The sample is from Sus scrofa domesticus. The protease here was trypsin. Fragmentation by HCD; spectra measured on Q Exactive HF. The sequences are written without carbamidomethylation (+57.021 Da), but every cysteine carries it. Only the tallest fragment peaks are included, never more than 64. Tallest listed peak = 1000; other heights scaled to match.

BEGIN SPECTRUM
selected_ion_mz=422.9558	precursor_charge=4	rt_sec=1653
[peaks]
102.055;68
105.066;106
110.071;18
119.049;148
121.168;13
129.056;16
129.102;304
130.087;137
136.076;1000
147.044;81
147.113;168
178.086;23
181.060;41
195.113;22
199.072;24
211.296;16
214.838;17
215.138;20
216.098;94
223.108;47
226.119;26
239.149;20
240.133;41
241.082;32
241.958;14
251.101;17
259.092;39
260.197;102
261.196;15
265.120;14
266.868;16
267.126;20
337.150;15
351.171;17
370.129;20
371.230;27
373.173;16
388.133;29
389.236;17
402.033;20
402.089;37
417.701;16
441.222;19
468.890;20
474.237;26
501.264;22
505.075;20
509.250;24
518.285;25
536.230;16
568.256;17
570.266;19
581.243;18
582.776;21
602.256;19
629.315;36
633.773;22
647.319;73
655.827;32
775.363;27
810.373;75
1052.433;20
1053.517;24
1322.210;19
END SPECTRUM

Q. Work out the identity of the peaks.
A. 147.113 = y1 +K | 260.197 = y2 +I | 389.236 = y3 +E | 518.285 = y4 +E | 647.319 = y5 +E | 810.373 = y6 +Y | 1053.517 = y8 +DK | 655.827 = y10(2+) +KE | 509.250 = y12(3+) +SQ | 251.101 = b2 +YS | 129.102 = y1-18 | 130.087 = y1-17 | 371.230 = y3-18 | 501.264 = y4-17 | 629.315 = y5-18 | 582.776 = y9-18(2+) | 223.108 = a2 | 351.171 = a3 | 216.098 = SQ internal | 241.082 = EE-18 internal | 259.092 = EE internal | 373.173 = KED internal | 388.133 = EEE internal | 102.055 = Imm-E | 136.076 = Imm-Y

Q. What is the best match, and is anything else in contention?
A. YSQKEDKYEEEIK (prob. 99%)

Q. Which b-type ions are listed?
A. b2.

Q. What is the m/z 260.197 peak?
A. You are looking at y2 at m/z 260.197, which corresponds to the last 2 residues (IK), charge 1+.